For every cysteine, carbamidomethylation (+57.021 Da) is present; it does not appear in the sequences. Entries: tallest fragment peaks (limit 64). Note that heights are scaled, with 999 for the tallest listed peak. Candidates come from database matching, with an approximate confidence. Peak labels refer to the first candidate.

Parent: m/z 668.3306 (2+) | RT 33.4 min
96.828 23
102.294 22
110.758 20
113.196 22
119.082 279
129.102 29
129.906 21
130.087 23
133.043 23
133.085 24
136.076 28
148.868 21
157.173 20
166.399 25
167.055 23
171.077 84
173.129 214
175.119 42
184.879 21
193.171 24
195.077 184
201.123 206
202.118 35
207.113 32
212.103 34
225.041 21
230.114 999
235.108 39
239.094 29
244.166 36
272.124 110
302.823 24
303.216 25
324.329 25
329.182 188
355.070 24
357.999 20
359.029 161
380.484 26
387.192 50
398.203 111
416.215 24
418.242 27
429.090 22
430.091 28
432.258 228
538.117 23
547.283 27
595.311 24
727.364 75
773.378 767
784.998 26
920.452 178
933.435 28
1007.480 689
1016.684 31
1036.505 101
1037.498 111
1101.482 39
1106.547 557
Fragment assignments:
  173.129 internal-TV-CO
  175.119 y1
  201.123 internal-TV
  202.118 a2
  207.113 internal-SF-CO
  212.103 b2-H2O
  230.114 b2
  235.108 internal-SF
  329.182 b3
  387.192 y7^2
  398.203 b4-H2O
  416.215 b4
  432.258 y4
  547.283 y5
  773.378 y7
  920.452 y8
  1007.480 y9
  1106.547 y10
First choice: TQVSFPEDGTVR [0.99]
Modified residues: none | Elemental formula: C57H90N16O21 | Monoisotopic mass: 1334.6466 Da | Precursor error: +0.0 ppm | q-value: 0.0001 | Protein match: Histidinol dehydrogenase homolog (slr0682, P72946) | Organism: Synechocystis sp. | Residues whose order the peaks leave open: T1-Q2, P6-E7, G9-V11

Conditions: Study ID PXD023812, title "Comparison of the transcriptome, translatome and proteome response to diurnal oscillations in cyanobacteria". The analysed material came from Synechocystis sp. PCC 6803 substr. GT-I. Sample conditions: strain: PCC 6803 substrain GT-I; material: cells; medium: BG-11; setting: turbidostat photobioreactor, artificial day-night light regime, 7% CO2. The proteins had been digested by trypsin. Precursors were fragmented using HCD; instrument: Q Exactive HF.